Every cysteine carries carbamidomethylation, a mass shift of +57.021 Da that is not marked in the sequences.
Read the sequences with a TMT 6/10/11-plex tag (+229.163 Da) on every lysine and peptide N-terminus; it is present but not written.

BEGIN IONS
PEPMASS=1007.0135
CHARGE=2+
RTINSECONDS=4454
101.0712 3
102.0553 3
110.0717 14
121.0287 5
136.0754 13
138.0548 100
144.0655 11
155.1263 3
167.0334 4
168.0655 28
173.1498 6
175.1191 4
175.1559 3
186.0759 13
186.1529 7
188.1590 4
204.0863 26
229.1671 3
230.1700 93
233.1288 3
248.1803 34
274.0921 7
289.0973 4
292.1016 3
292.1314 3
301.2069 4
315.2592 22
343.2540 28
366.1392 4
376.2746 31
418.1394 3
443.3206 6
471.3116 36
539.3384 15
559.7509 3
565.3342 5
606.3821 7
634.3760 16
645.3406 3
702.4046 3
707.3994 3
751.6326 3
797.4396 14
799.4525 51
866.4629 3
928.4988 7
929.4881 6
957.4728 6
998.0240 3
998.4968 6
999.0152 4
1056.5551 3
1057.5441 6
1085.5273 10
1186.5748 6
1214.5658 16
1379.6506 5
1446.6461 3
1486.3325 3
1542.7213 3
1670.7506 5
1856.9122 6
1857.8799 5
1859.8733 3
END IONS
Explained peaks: 376.2746: y1 +K; 539.3384: y2 +Y; 702.4046: y3 +Y; 799.4525: y4 +P; 928.4988: y5 +E; 1056.5551: y6 +Q; 1379.6506: y8 +YC; 1542.7213: y9 +Y; 343.2540: b1 +I; 471.3116: b2 +Q; 634.3760: b3 +Y; 797.4396: b4 +Y; 957.4728: b5 +C; 1085.5273: b6 +Q; 1214.5658: b7 +E; 315.2592: a1; 443.3206: a2; 606.3821: a3; 1186.5748: a7; 998.4968: parent-NH3²⁺; 289.0973: internal CQ; 292.1314: internal QY; 418.1394: internal CQE; 101.0712: imm(Q); 102.0553: imm(E); 136.0754: imm(Y); 230.1700: tag ion
Suggested sequence: IQYYCQEPYYK
Estimated confidence: 0.99
Mods: only the fixed ones | Calculated monoisotopic mass: 2012.0119 Da | Share of listed intensity explained: 54% | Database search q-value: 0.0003 | Neutral mass: 2012.012 Da

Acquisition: The sample was taken from Canis lupus familiaris. The study profiles cerebrospinal fluid proteins in dogs with intervertebral disc herniation and in healthy control dogs, to find disease-related proteins and pathways. Nine affected and six healthy dogs were labelled with TMT 10-plex across two multiplexed experiments, each including a pooled internal standard. Metabolomics was done separately. The sample: material: cerebrospinal fluid; multiplexed groups: intervertebral disc herniation and healthy control, with pooled internal standard. Digestion of the proteins employed trypsin. The measurements were made on Q Exactive Plus.